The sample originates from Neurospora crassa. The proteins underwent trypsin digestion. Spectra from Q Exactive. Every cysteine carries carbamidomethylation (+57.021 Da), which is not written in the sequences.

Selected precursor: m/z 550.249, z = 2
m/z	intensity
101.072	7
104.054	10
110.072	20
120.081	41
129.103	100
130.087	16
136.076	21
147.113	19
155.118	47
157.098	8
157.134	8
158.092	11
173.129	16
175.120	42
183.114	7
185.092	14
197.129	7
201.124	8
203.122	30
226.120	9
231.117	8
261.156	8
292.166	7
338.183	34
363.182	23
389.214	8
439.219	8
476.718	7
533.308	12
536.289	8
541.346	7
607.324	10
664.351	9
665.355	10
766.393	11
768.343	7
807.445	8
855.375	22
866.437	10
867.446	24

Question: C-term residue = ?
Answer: Lysine [K].

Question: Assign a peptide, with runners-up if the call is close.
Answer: FPSEAEYEK [0.99]

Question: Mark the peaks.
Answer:
- F immonium, 120.081
- y1-H2O+, 129.103
- y1-NH3+, 130.087
- Y immonium, 136.076
- y1+, 147.113
- y3+, 439.219
- y8++, 476.718
- y6+, 768.343
- y7+, 855.375